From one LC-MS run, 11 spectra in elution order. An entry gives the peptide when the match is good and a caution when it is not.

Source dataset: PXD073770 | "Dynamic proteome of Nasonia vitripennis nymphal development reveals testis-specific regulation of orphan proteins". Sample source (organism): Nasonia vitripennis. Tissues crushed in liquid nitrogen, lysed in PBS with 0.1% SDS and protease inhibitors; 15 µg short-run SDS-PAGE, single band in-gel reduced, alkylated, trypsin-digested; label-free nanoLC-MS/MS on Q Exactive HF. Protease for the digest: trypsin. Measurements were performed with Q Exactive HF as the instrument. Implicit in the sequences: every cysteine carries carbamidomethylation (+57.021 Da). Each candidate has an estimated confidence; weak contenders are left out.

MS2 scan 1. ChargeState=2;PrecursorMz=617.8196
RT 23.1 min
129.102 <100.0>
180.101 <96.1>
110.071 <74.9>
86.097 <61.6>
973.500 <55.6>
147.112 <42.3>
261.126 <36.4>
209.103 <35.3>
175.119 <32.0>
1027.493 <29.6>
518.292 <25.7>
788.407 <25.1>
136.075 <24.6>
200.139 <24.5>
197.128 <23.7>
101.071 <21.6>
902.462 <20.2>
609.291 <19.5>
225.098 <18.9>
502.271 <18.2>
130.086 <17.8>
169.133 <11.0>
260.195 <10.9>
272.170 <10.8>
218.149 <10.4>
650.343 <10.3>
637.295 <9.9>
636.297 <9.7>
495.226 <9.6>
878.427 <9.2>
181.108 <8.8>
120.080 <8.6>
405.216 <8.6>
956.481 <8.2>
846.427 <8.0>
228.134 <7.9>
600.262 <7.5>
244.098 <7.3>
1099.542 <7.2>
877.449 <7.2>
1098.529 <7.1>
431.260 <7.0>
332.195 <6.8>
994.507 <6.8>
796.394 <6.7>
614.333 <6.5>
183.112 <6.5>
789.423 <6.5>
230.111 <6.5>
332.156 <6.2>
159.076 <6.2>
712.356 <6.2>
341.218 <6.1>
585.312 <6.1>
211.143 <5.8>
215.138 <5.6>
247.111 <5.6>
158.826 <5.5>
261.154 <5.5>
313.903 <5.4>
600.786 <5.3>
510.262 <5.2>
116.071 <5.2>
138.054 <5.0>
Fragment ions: [(147.112, "y1"), (218.149, "y2"), (332.195, "y3"), (431.260, "y4"), (518.292, "y5"), (902.462, "y9"), (973.500, "y10"), (261.126, "b2"), (129.102, "y1-H2O"), (130.086, "y1-NH3"), (200.139, "y2-H2O"), (956.481, "y10-NH3"), (197.128, "b2-CH4SO"), (585.312, "precursor-CH4SO²⁺"), (86.097, "imm L/I")]
Best hit: LM(+15.99)ANGNVSVNAK selected as M+1 (prob. 0.99)
Mods: oxidation on M2

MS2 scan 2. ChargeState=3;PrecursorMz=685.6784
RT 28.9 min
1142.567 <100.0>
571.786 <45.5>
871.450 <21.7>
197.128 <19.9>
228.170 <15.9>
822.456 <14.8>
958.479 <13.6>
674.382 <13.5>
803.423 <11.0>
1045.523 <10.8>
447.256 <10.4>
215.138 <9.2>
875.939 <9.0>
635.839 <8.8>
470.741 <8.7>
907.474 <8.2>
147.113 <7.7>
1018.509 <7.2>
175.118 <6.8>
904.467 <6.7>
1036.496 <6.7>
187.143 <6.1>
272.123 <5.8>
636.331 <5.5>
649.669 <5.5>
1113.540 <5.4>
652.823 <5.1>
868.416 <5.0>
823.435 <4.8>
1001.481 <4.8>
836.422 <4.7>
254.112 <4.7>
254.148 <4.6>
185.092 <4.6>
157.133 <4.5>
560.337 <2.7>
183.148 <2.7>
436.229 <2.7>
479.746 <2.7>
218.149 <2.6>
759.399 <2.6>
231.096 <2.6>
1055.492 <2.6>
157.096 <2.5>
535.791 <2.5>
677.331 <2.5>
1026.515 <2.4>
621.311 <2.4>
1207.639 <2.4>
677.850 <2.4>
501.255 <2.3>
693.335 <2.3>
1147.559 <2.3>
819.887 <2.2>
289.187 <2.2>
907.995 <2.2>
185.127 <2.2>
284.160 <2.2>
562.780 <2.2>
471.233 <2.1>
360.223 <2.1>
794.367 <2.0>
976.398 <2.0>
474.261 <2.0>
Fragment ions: [(147.113, "y1"), (218.149, "y2"), (289.187, "y3"), (360.223, "y4"), (447.256, "y5"), (560.337, "y6"), (674.382, "y7"), (803.423, "y8"), (904.467, "y9"), (1018.509, "y10"), (1147.559, "y11"), (215.138, "b2"), (836.422, "b8"), (1036.496, "b10"), (1001.481, "y10-NH3"), (819.887, "y16-NH3²⁺"), (868.416, "y17-NH3²⁺"), (197.128, "b2-H2O"), (284.160, "b3-H2O"), (187.143, "a2"), (254.112, "internal AAE-H2O"), (272.123, "internal AAE")]
Best hit: LTSPHTQAAENTENLSAAAK selected as M+1 (prob. 0.99)
Mods: none

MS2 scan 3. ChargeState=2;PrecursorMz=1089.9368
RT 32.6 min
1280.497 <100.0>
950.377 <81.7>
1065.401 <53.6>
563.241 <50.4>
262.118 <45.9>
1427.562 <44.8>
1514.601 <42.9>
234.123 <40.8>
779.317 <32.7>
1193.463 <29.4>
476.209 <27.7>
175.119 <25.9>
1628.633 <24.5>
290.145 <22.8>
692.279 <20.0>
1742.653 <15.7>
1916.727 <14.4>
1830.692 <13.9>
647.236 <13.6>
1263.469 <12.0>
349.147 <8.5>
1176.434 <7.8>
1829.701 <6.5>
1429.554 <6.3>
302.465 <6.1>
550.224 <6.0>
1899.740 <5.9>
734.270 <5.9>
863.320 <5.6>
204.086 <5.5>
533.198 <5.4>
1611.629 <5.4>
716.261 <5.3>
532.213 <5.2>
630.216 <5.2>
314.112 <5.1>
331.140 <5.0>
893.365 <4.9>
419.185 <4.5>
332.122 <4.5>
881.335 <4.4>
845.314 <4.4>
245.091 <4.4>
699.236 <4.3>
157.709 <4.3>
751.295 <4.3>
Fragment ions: [(175.119, "y1"), (290.145, "y2"), (419.185, "y3"), (476.209, "y4"), (563.241, "y5"), (692.279, "y6"), (779.317, "y7"), (893.365, "y8"), (950.377, "y9"), (1065.401, "y10"), (533.198, "y10²⁺"), (1193.463, "y11"), (1280.497, "y12"), (1427.562, "y13"), (1514.601, "y14"), (1628.633, "y15"), (1742.653, "y16"), (1829.701, "y17"), (1916.727, "y18"), (262.118, "b2"), (349.147, "b3"), (550.224, "b5"), (751.295, "b7"), (1176.434, "y11-NH3"), (1263.469, "y12-NH3"), (1611.629, "y15-NH3"), (863.320, "y16-NH3²⁺"), (1899.740, "y18-NH3"), (245.091, "b2-NH3"), (331.140, "b3-H2O"), (332.122, "b3-NH3"), (532.213, "b5-H2O"), (647.236, "b6-NH3"), (734.270, "b7-NH3"), (881.335, "b8-NH3"), (234.123, "a2"), (1830.692, "y17 M+1")]
Best hit: NFSSNNSFSQDGNSESGEDR selected as M+1 (prob. 0.99)
Mods: none

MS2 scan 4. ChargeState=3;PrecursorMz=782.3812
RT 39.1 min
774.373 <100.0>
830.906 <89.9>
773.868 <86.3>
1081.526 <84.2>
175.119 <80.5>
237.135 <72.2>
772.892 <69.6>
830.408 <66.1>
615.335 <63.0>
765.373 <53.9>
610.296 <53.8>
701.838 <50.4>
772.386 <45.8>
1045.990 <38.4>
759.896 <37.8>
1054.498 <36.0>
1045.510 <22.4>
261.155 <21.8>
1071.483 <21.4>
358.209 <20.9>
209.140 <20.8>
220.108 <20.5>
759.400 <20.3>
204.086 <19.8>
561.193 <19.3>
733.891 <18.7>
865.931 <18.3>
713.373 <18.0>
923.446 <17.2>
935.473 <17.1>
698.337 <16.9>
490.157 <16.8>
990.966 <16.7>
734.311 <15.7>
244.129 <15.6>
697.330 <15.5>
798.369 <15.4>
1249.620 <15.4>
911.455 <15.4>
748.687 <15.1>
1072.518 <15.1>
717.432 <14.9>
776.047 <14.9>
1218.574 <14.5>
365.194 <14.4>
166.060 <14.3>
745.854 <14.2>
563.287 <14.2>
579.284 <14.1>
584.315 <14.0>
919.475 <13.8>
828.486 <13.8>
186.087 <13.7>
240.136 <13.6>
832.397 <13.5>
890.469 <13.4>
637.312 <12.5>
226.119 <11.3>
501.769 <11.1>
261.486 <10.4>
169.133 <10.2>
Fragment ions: [(261.155, "y2"), (610.296, "y5"), (697.330, "y6"), (798.369, "y7"), (911.455, "y8"), (1071.483, "y9"), (1218.574, "y10"), (748.687, "y18³⁺"), (237.135, "b2"), (365.194, "b3"), (563.287, "b9²⁺"), (244.129, "y2-NH3"), (209.140, "a2"), (776.047, "precursor-NH3³⁺"), (698.337, "y6 M+1")]
Best hit: VHQFEKVEQFCLTSPHDNK selected as M+2 (prob. 0.90); alternatively VHQFEKVEQ(+0.98)FCLTSPHDNK selected as M+1 (prob. 0.05)
Mods: only the fixed ones | Source protein: serine--tRNA ligase (100114394, A0A7M7G4X7) | Protein's organism: Nasonia vitripennis

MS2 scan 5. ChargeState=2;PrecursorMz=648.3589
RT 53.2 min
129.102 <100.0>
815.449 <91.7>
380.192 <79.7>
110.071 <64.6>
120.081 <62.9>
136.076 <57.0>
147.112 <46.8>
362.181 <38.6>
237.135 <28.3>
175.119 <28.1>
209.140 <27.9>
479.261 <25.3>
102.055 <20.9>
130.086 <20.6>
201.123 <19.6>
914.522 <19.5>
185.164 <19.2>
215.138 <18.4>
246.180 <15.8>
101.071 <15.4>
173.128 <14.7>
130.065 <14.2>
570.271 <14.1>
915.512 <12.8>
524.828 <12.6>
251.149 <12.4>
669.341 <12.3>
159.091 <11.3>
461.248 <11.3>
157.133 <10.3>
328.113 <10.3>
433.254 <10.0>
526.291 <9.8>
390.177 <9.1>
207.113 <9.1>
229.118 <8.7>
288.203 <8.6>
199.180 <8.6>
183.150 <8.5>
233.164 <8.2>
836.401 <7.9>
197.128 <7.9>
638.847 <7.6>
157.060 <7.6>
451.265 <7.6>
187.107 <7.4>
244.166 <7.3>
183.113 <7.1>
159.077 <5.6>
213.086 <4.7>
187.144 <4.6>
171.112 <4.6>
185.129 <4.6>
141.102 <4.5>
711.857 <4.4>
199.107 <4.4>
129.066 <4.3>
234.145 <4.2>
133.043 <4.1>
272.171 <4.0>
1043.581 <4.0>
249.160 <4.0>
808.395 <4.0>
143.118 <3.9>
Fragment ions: [(147.112, "y1"), (246.180, "y2"), (815.449, "y7"), (914.522, "y8"), (526.291, "y9²⁺"), (380.192, "b3"), (479.261, "b4"), (129.102, "y1-H2O"), (130.086, "y1-NH3"), (362.181, "b3-H2O"), (461.248, "b4-H2O"), (102.055, "a1"), (215.138, "a2"), (451.265, "a4"), (638.847, "precursor-NH3²⁺"), (171.112, "internal PT-CO"), (197.128, "internal VP"), (199.107, "internal PT"), (201.123, "internal EV-CO"), (209.140, "internal HV-CO"), (229.118, "internal EV"), (237.135, "internal HV"), (251.149, "internal LH"), (669.341, "internal PTLEEV"), (110.071, "imm H")]
Best hit: ELHVPTLEEVK selected as M+2 (prob. 0.99)
Mods: none | Source protein: Peptidase S1 domain-containing protein (A0A7M7HGU3) | Protein's organism: Nasonia vitripennis

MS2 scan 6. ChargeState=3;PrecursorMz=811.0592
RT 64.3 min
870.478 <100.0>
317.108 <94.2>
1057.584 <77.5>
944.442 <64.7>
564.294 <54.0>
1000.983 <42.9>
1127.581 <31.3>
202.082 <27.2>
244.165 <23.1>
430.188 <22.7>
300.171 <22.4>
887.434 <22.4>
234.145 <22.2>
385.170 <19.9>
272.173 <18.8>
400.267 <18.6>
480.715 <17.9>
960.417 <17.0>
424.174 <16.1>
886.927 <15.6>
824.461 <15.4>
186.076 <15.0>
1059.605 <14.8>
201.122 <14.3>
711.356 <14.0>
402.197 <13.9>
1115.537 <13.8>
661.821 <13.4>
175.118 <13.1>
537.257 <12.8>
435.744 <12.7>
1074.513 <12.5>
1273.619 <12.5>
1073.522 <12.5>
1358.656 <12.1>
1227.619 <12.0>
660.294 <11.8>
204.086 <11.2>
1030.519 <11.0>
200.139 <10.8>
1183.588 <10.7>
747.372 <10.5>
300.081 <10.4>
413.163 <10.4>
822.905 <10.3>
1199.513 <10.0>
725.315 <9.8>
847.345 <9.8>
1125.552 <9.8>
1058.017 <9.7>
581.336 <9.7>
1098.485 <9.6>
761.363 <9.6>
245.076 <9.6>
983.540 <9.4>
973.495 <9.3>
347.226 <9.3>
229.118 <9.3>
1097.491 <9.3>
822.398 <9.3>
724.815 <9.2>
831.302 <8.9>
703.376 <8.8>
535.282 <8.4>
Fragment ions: [(234.145, "y2"), (347.226, "y3"), (1057.584, "y9"), (822.398, "y14²⁺"), (886.927, "y15²⁺"), (944.442, "y16²⁺"), (1000.983, "y17²⁺"), (202.082, "b2"), (317.108, "b3"), (430.188, "b4"), (300.081, "b3-NH3"), (413.163, "b4-NH3"), (402.197, "a4"), (822.905, "y14²⁺ M+1"), (887.434, "y15²⁺ M+1")]
Best hit: SNDLLDEEDDNIPKEENLISK selected as M+1 (prob. 0.90)
Mods: none | Source protein: CCHC-type domain-containing protein (A0A7M7Q1B0) | Protein's organism: Nasonia vitripennis

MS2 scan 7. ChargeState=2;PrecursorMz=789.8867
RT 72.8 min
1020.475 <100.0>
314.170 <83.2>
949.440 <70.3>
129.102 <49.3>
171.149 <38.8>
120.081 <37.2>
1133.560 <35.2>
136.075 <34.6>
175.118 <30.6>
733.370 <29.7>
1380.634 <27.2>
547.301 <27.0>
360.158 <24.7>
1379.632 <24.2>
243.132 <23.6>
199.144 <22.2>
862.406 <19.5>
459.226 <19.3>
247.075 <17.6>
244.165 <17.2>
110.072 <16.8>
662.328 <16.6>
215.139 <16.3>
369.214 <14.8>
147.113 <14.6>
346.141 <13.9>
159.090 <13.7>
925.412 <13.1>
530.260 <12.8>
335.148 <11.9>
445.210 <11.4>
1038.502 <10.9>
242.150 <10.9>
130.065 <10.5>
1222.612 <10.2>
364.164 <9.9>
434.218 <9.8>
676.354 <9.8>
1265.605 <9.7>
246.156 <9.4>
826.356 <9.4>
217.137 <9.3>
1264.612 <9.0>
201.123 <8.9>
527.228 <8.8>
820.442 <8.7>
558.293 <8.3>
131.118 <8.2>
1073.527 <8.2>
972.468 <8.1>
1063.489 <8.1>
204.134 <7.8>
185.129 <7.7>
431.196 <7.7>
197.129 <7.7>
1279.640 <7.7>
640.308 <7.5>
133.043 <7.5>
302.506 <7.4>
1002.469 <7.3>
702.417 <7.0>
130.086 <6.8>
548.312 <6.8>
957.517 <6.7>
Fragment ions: [(175.118, "y1"), (335.148, "y2"), (434.218, "y3"), (547.301, "y4"), (662.328, "y5"), (733.370, "y6"), (862.406, "y7"), (949.440, "y8"), (1020.475, "y9"), (1133.560, "y10"), (1264.612, "y11"), (1379.632, "y12"), (199.144, "b2"), (314.170, "b3"), (445.210, "b4"), (558.293, "b5"), (1002.469, "y9-H2O"), (171.149, "a2"), (185.129, "internal LA"), (247.075, "internal DM"), (346.141, "internal VDM"), (360.158, "internal DML"), (431.196, "internal DMLA"), (459.226, "internal VDML"), (133.043, "imm C(cam)"), (1265.605, "y11 M+1"), (1380.634, "y12 M+1")]
Best hit: VVDMLASEADLVCR selected as M+1 (prob. 0.99)
Mods: only the fixed ones | Source protein: Adenylosuccinate synthetase (100116750, A0A7M7G2D9) | Protein's organism: Nasonia vitripennis

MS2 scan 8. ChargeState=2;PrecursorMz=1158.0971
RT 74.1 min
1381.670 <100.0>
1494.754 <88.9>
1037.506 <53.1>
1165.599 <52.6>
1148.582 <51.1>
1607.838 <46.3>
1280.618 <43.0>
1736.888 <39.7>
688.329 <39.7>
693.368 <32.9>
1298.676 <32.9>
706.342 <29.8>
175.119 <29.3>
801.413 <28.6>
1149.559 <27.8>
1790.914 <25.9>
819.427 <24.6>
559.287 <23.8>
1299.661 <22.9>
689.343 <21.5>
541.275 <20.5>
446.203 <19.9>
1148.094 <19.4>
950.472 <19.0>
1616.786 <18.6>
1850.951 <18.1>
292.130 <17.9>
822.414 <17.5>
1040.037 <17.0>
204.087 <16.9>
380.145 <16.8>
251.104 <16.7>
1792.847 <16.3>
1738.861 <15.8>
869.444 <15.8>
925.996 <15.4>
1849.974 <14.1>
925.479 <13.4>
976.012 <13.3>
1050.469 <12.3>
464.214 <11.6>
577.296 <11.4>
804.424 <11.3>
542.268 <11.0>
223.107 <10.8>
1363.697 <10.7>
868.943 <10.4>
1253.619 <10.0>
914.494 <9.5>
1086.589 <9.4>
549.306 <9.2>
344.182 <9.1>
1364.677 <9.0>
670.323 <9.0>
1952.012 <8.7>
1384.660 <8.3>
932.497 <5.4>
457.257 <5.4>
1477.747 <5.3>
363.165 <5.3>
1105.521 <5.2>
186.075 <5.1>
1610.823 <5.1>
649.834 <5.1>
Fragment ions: [(175.119, "y1"), (549.306, "y4"), (693.368, "y6"), (822.414, "y7"), (950.472, "y8"), (1037.506, "y9"), (1165.599, "y10"), (1280.618, "y11"), (1381.670, "y12"), (1494.754, "y13"), (1607.838, "y14"), (804.424, "y14²⁺"), (1736.888, "y15"), (868.943, "y15²⁺"), (1849.974, "y16"), (925.479, "y16²⁺"), (976.012, "y17²⁺"), (1040.037, "y19²⁺"), (292.130, "b3"), (363.165, "b4"), (464.214, "b5"), (577.296, "b6"), (706.342, "b7"), (819.427, "b8"), (932.497, "b9"), (1148.582, "b11"), (1363.697, "b13"), (1477.747, "y13-NH3"), (446.203, "b5-H2O"), (559.287, "b6-H2O"), (688.329, "b7-H2O"), (801.413, "b8-H2O"), (914.494, "b9-H2O"), (1148.094, "precursor-H2O²⁺"), (344.182, "internal TLE"), (869.444, "y15²⁺ M+1")]
Best hit: SFGATLEIITDKSQEGSQFVR selected as M+2 (prob. 0.99)
Mods: none | Source protein: Eukaryotic peptide chain release factor subunit 1 (100118208, A0A7M7H6Y0) | Protein's organism: Nasonia vitripennis

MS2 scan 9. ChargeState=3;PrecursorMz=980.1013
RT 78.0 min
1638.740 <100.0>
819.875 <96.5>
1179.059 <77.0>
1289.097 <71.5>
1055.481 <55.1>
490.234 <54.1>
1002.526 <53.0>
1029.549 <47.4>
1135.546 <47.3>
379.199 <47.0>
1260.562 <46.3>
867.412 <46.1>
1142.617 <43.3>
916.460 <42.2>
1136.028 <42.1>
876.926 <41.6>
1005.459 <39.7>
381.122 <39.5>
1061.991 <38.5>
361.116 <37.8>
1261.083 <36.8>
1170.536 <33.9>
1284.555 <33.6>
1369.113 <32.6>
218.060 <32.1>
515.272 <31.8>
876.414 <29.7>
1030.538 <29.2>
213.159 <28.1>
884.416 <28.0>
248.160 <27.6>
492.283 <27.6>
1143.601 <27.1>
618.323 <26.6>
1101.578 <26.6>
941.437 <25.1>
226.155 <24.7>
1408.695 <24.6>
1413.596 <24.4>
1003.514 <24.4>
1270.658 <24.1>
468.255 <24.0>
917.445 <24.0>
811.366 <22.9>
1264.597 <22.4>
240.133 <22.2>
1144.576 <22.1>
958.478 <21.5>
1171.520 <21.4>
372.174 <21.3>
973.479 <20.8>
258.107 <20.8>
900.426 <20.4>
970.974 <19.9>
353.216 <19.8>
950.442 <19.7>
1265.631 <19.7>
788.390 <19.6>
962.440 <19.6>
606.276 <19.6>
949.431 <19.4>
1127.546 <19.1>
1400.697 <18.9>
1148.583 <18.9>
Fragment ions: [(248.160, "y2"), (379.199, "y3"), (492.283, "y4"), (884.416, "y7"), (1055.481, "y9"), (1284.555, "y11"), (1413.596, "y12"), (1638.740, "y14"), (819.875, "y14²⁺"), (876.414, "y15²⁺"), (1005.459, "y17²⁺"), (1061.991, "y18²⁺"), (1135.546, "y19²⁺"), (1179.059, "y20²⁺"), (1260.562, "y21²⁺"), (1289.097, "y22²⁺"), (1369.113, "y23²⁺"), (361.116, "b3"), (811.366, "y14-NH3²⁺"), (867.412, "y15-H2O²⁺"), (1170.536, "y20-NH3²⁺"), (218.060, "internal CG"), (226.155, "internal PK"), (372.174, "internal LEE"), (381.122, "internal CGY")]
Best hit: AECGYSFLEELPKENDGNYNDIMTK selected as M+1 (prob. 0.99)
Mods: only the fixed ones | Source protein: Acylamino-acid-releasing enzyme (100677815, A0A7M7GLZ3) | Protein's organism: Nasonia vitripennis

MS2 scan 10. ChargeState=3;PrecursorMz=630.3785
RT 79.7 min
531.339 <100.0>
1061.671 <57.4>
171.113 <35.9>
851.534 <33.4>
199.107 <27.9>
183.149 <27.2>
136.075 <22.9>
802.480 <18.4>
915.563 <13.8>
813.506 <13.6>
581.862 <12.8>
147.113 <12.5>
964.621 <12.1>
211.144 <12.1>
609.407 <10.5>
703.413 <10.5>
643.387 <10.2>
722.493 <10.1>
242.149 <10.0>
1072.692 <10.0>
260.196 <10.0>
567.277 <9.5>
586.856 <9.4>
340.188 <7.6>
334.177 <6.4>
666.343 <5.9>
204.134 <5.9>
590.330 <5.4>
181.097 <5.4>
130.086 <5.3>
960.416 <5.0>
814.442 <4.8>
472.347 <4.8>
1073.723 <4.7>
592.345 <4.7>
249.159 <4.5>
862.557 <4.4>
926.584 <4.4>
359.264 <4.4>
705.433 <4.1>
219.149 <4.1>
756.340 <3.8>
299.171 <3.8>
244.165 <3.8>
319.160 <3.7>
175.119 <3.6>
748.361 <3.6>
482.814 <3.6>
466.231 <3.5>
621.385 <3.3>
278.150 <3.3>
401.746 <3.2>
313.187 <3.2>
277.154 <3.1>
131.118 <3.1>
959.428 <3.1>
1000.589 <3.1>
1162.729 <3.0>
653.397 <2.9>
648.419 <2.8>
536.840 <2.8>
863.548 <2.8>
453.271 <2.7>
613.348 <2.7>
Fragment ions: [(147.113, "y1"), (244.165, "y2"), (536.840, "y9²⁺"), (242.149, "b2"), (653.397, "b6"), (130.086, "y1-NH3"), (136.075, "imm Y")]
Best hit: LQVAQLYPITIYIKPK selected as M+1 (prob. 0.40); alternatively LQVAQ(+0.98)LYPITIYIKPK (prob. 0.05); alternatively other (prob. 0.55)

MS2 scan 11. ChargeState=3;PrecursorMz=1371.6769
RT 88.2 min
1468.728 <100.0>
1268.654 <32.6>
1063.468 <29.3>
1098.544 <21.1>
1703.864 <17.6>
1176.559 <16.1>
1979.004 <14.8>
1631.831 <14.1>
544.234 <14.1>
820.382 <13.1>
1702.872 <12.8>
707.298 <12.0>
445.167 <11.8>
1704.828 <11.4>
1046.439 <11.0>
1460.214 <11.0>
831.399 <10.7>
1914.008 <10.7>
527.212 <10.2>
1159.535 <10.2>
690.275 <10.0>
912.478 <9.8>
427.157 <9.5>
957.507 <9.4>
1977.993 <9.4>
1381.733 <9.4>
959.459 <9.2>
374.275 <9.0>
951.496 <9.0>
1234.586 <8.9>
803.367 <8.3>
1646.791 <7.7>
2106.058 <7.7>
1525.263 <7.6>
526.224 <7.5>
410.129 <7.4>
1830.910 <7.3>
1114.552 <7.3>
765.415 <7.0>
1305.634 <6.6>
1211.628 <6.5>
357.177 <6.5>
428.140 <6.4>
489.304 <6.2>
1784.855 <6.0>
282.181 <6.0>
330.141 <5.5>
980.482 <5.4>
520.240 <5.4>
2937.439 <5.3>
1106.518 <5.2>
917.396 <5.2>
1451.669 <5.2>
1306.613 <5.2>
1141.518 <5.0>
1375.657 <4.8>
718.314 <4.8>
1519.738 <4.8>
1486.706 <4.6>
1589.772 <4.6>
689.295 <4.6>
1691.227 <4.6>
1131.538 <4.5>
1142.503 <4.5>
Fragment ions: [(374.275, "y3"), (489.304, "y4"), (765.415, "y6"), (912.478, "y7"), (1098.544, "y9"), (1211.628, "y10"), (1268.654, "y11"), (1381.733, "y12"), (1631.831, "y14"), (1702.872, "y15"), (1830.910, "y16"), (1977.993, "y17"), (2106.058, "y18"), (1468.728, "y26²⁺"), (1525.263, "y27²⁺"), (1589.772, "y28²⁺"), (1646.791, "y29²⁺"), (1784.855, "y31²⁺"), (330.141, "b4"), (445.167, "b5"), (544.234, "b6"), (707.298, "b7"), (820.382, "b8"), (1063.468, "b10"), (1176.559, "b11"), (980.482, "y17-H2O²⁺"), (1460.214, "y26-NH3²⁺"), (427.157, "b5-H2O"), (428.140, "b5-NH3"), (526.224, "b6-H2O"), (527.212, "b6-NH3"), (689.295, "b7-H2O"), (690.275, "b7-NH3"), (803.367, "b8-NH3"), (917.396, "b9-NH3"), (1046.439, "b10-NH3"), (1159.535, "b11-NH3"), (357.177, "internal LNE"), (520.240, "internal YLNE"), (1703.864, "y15 M+1"), (1979.004, "y17 M+1")]
Best hit: SGNADVYLNEIPGGQYTNLQFQAYSLGLGEFFEDVKK selected as M+1 (prob. 0.99)
Mods: none | Source protein: Pyruvate carboxylase (100115516, A0A7M7TEM9) | Protein's organism: Nasonia vitripennis